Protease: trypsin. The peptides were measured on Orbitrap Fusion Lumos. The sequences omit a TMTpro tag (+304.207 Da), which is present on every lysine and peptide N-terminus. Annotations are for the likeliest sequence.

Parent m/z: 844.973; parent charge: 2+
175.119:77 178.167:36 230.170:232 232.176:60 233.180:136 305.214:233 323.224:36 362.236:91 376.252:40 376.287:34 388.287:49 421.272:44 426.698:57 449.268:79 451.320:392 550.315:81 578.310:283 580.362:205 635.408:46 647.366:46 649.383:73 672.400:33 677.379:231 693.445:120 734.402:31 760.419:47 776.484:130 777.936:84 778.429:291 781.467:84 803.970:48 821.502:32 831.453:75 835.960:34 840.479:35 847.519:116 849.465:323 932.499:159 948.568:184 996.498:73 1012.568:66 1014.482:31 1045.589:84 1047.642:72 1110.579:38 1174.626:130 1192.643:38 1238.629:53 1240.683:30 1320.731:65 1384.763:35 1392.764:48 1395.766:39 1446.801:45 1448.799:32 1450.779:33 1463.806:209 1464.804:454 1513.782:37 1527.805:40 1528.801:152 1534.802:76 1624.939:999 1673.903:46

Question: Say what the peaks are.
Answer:
305.214 → whole tag
362.236 → b1
421.272 → a2
449.268 → b2
451.320 → y1
550.315 → a3
578.310 → b3
580.362 → y2
649.383 → a4
677.379 → b4
693.445 → y3
760.419 → b5-18
776.484 → y4-64
778.429 → b5
831.453 → b6-18
835.960 → parent-18^2+
840.479 → y4
847.519 → y5-64
849.465 → b6
932.499 → b7-64
948.568 → y6-64
996.498 → b7
1012.568 → y6
1045.589 → b8-64
1047.642 → y7-64
1174.626 → b9-64
1238.629 → b9
1240.683 → y8

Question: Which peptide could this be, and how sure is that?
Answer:
#1 GSEVTAM[Oxidation]LEK | very strong

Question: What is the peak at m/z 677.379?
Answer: The peak at m/z 677.379 is b4: the first 4 residues (GSEV), charge 1+.

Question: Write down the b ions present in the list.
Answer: b1, b2, b3, b4, b5, b6, b7 and b9.